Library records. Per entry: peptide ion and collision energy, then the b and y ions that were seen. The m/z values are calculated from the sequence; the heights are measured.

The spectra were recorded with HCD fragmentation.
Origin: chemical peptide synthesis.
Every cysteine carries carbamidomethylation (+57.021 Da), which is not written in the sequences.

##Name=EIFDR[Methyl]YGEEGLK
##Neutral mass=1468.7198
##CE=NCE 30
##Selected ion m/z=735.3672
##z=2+
m/z         intensité % attribution
===================================
147.11      92          y1
243.13      29          b2
260.20      23          y2
317.22      53          y3
446.26      30          y4
483.26      42          y8(2+)
540.77      7           y9(2+)
605.77      9           b10(2+)
614.30      40          y10(2+)
632.33      9           y6
670.85      32          y11(2+)
675.35      11          b5
795.39      20          y7
895.43      7           b7
965.51      9           y8
1024.47     49          b8
1153.52     56          b9
1210.54     100         b10
1227.60     31          y10
1323.62     73          b11

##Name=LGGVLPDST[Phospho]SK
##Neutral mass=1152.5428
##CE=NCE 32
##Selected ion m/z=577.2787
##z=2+
m/z         intensité % attribution
===================================
147.11      7           y1
171.11      23          b2
228.13      45          b3
234.14      5           y2
327.20      51          b4
357.64      6           y6(2+)
414.18      3           y7(2+)
415.16      1           y3
440.29      6           b5
502.19      7           y4
617.22      4           y5
714.27      100         y6
827.35      37          y7
926.42      2           y8
983.44      9           y9
1040.47     20          y10

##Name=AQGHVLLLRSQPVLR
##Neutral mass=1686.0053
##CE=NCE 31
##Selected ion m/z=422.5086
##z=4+
m/z         intensité % attribution
===================================
175.12      35          y1
197.60      1           b4(2+)
200.10      6           b2
242.67      5           y4(2+)
288.20      14          y2
360.21      2           b7(2+)
387.27      5           y3
394.18      8           b4
428.26      6           y7(2+)
477.64      22          y12(3+)
484.32      18          y4
484.80      31          y8(2+)
493.25      4           b5
496.64      26          y13(3+)
539.33      5           y14(3+)
541.35      68          y9(2+)
597.89      100         y10(2+)
602.35      5           b11(2+)
606.34      2           b6
612.38      1           y5
647.42      63          y11(2+)
699.41      4           y6
700.41      2           b13(2+)
715.95      8           y12(2+)
744.46      3           y13(2+)

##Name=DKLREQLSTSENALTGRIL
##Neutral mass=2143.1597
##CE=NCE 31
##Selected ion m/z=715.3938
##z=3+
m/z         intensité % attribution
===================================
132.10      3           y1
244.13      4           b2
245.19      3           y2
336.72      1           y6(2+)
357.21      1           b3
385.71      4           b6(2+)
401.29      2           y3
442.25      12          b7(2+)
458.31      34          y4
485.77      11          b8(2+)
513.31      4           b4
536.29      8           b9(2+)
559.36      100         y5
579.81      9           b10(2+)
642.36      3           b5
644.33      15          b11(2+)
672.44      82          y6
701.35      29          b12(2+)
736.87      37          b13(2+)
743.48      44          y7
770.42      12          b6
793.41      5           b14(2+)
857.52      41          y8
883.50      17          b7
894.48      3           y16(2+)
950.50      5           b17(2+)
951.03      11          y17(2+)
970.53      12          b8
986.56      13          y9
1007.04     2           b18(2+)
1071.58     9           b9
1073.59     15          y10
1158.61     5           b10
1174.64     6           y11
1261.67     7           y12
1287.65     5           b11

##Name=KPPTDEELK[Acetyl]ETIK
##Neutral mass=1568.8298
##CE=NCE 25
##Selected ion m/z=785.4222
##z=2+
m/z         intensité % attribution
===================================
147.11      3           y1
226.15      10          b2
260.20      3           y2
361.24      3           y3
539.28      6           b5
655.83      3           b11(2+)
672.85      7           y11(2+)
712.37      3           b12(2+)
721.37      100         y12(2+)
1031.56     7           y8
1080.56     2           b9
1146.59     1           y9
1209.60     2           b10
1310.65     3           b11
1344.69     20          y11
1423.73     3           b12
1441.74     3           y12

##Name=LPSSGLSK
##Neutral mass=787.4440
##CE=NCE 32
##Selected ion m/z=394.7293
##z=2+
m/z         intensité % attribution
===================================
147.11      10          y1
211.14      5           b2
234.14      28          y2
338.19      93          y7(2+)
347.23      5           y3
404.25      13          y4
442.23      11          b5
491.28      35          y5
578.31      100         y6
675.37      62          y7

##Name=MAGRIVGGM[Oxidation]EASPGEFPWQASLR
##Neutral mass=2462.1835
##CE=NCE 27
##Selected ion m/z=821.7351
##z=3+
m/z         intensité % attribution
===================================
371.71      3           b8(2+)
375.24      5           y3
429.24      23          y7(2+)
445.22      5           b9(2+)
446.27      8           y4
502.77      11          y8(2+)
509.74      17          b10(2+)
529.29      5           b5
545.26      14          b11(2+)
574.33      8           y5
588.78      14          b12(2+)
628.36      17          b6
637.30      5           b13(2+)
644.33      100         y11(2+)
685.38      3           b7
687.84      17          y12(2+)
723.36      5           y13(2+)
730.34      8           b15(2+)
742.40      3           b8
760.41      6           y6
803.87      5           b16(2+)
857.46      73          y7
861.40      5           y15(2+)
889.44      8           b9
1004.53     22          y8
1089.52     17          b11
1133.57     6           y9
1176.55     58          b12
1190.60     11          y10
1287.65     56          y11
1374.68     14          y12
1459.67     5           b15
1606.74     5           b16

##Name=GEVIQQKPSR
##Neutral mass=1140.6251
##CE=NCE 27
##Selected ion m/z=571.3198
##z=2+
m/z         intensité % attribution
===================================
175.12      8           y1
187.07      29          b2
262.15      4           y2
286.14      91          b3
359.20      86          y3
372.21      9           y6(2+)
399.22      29          b4
428.75      67          y7(2+)
478.29      93          y8(2+)
487.30      38          y4
527.28      13          b5
542.81      6           y9(2+)
615.36      56          y5
655.34      16          b6
743.42      100         y6
783.44      7           b7
856.50      50          y7
955.57      13          y8

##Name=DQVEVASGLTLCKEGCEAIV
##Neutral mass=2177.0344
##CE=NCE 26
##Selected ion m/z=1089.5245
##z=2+
m/z         intensité % attribution
===================================
231.17      13          y2
244.09      83          b2
302.21      3           y3
343.16      56          b3
472.20      100         b4
571.27      67          b5
642.31      50          b6
701.36      5           b13(2+)
729.34      30          b7
786.36      20          b8
794.39      9           b15(2+)
874.40      10          b16(2+)
899.45      46          b9
905.44      25          y8
938.92      47          b17(2+)
974.44      84          b18(2+)
1000.49     23          b10
1030.98     17          b19(2+)
1065.47     41          y9
1113.58     9           b11
1178.55     25          y10
1273.61     6           b12
1279.60     32          y11
1392.69     7           y12
1449.71     13          y13
1536.74     11          y14
1607.78     7           y15

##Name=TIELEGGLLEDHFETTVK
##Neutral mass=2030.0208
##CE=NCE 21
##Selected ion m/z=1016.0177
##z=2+
m/z         intensité % attribution
===================================
147.11      9           y1
215.14      11          b2
246.18      7           y2
344.18      18          b3
347.23      7           y3
448.28      12          y4
457.27      18          b4
577.32      12          y5
586.31      20          b5
609.80      6           y10(2+)
643.33      9           b6
700.35      13          b7
723.37      23          y13(2+)
724.39      9           y6
787.89      17          y14(2+)
813.44      27          b8
844.43      55          y15(2+)
861.45      14          y7
893.43      7           b16(2+)
908.95      100         y16(2+)
926.52      12          b9
942.96      8           b17(2+)
965.49      7           y17(2+)
976.47      33          y8
1055.56     14          b10
1105.52     45          y9
1170.59     6           b11
1218.60     54          y10
1307.65     8           b12
1331.68     12          y11
1388.71     19          y12
1445.73     60          y13
1454.72     10          b13
1574.77     20          y14
1583.76     13          b14
1684.81     8           b15
1687.85     8           y15
1785.85     6           b16
1884.92     9           b17

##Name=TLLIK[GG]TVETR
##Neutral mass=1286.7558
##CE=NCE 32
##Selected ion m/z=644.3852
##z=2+
m/z         intensité % attribution
===================================
175.12      6           y1
215.14      69          b2
276.17      23          y2
328.22      38          b3
405.21      12          y3
424.24      12          y6(2+)
441.31      2           b4
480.78      24          y7(2+)
504.28      13          y4
537.32      23          y8(2+)
593.86      2           y9(2+)
605.33      60          y5
683.45      2           b5
847.46      100         y6
960.55      71          y7
1073.63     64          y8
1186.72     1           y9

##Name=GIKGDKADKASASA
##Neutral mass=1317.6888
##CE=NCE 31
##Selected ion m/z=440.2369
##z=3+
m/z         intensité % attribution
===================================
171.11      22          b2
177.09      100         y2
248.12      3           y3
299.21      2           b3
300.18      2           b6(2+)
335.70      8           b7(2+)
356.23      5           b4
393.21      7           b8(2+)
424.73      6           y9(2+)
457.26      4           b9(2+)
471.26      16          b5
492.78      16          b10(2+)
510.75      23          y11(2+)
534.29      8           y6
536.29      20          b11(2+)
571.81      36          b12(2+)
574.80      64          y12(2+)
599.35      10          b6
615.33      26          b13(2+)
649.32      13          y7
670.39      2           b7
720.35      10          y8
785.42      6           b8
848.45      4           y9
1020.50     3           y11

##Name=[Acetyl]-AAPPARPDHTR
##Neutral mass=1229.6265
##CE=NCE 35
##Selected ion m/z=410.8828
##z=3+
m/z         intensité % attribution
===================================
175.12      23          y1
185.09      5           b2
276.17      3           y2
391.21      2           y6(2+)
413.23      32          y3
426.73      7           y7(2+)
475.25      100         y8(2+)
523.78      36          y9(2+)
559.30      6           y10(2+)
625.31      12          y5